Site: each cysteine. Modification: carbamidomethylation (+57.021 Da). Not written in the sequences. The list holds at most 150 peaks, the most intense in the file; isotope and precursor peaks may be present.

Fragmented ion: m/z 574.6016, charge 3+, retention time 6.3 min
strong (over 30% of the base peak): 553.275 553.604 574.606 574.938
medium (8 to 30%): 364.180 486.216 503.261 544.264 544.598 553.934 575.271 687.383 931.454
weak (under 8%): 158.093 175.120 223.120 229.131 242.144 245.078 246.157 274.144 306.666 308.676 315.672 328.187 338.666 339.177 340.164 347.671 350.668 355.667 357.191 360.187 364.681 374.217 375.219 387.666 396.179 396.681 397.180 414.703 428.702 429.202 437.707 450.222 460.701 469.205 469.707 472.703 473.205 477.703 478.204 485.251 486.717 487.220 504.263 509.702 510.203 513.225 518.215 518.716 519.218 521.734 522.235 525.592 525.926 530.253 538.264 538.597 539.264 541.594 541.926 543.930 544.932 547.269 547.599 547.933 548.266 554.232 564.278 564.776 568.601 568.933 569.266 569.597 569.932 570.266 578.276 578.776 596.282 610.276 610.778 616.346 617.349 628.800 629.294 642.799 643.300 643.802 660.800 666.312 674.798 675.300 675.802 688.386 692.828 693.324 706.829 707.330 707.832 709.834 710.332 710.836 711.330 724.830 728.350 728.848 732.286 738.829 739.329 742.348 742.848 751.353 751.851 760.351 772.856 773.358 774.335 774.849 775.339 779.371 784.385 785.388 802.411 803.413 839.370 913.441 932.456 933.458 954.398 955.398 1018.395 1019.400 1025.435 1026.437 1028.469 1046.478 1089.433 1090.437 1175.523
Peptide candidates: {"M[+15.9949]RSREDEDALEQAR": "99%"}
Modifications: oxidation on M1; Molecular formula: C66H112N24O28S; Monoisotopic mass: 1720.7799 Da; Error: +1.8 ppm; Matched intensity: 59%; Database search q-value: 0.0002; Protein: Bromodomain-containing protein 4 (BRD4, O60885); Position in protein: 1260-1273; Taxon: Homo sapiens; Residues the ladder does not order: none
Fragment ions: y1 +R = 175.120; y2 +A = 246.157; y3 +Q = 374.217; y4 +E = 503.261; y5 +L = 616.346; y5++ = 308.676; y6 +A = 687.383; y7 +D = 802.411; y8 +E = 931.454; y9 +D = 1046.478; y10 +E = 1175.523; y11++ +R = 666.312; y12++ +S = 709.834; y13+++ +R = 525.592; b4++ = 274.144; b5++ +E = 338.666; b6++ +D = 396.179; b7++ +E = 460.701; b8++ +D = 518.215; b10++ +AL = 610.276; b11++ +E = 674.798; b12++ +Q = 738.829; y1-NH3 = 158.093; y2-NH3 = 229.131; y3-NH3 = 357.191; y4-H2O = 485.251; y8-H2O = 913.441; y9-H2O = 1028.469; y13-NH3++ = 779.371; b4-NH3 = 530.253; b6-NH3++ = 387.666; b8-NH3 = 1018.395; b8-NH3++ = 509.702; b9-NH3 = 1089.433; precursor-CH4SO+++ = 553.275; precursor-H2O+++ = 568.601; precursor+++ = 574.606; int EDAL = 429.202; y3 isotope = 375.219; b6++ isotope = 396.681; b6++ 2nd isotope = 397.180; y4 isotope = 504.263; b8-NH3++ isotope = 510.203; b8++ isotope = 518.716; b8++ 2nd isotope = 519.218; y13+++ isotope = 525.926; precursor-H2O+++ isotope = 568.933; precursor-H2O+++ 2nd isotope = 569.266; precursor-H2O+++ 3rd isotope = 569.597; precursor+++ isotope = 574.938; precursor+++ 2nd isotope = 575.271; b10++ isotope = 610.778; y5 isotope = 617.349; b11++ isotope = 675.300; b11++ 2nd isotope = 675.802; y6 isotope = 688.386; y12++ isotope = 710.332; y12++ 2nd isotope = 710.836; b12++ isotope = 739.329; y7 isotope = 803.413; y8 isotope = 932.456; y8 2nd isotope = 933.458; b8-NH3 isotope = 1019.400; b9-NH3 isotope = 1090.437

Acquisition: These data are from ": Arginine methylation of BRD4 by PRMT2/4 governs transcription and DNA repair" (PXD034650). The sample derives from Homo sapiens. Experimental condition: strain: HEK293T; material: Myc-BRD4 immunoprecipitate gel band; genotype: overexpression of Myc-BRD4. Proteolytic enzyme: trypsin. Fragmentation by HCD; spectra measured on Orbitrap Fusion Lumos.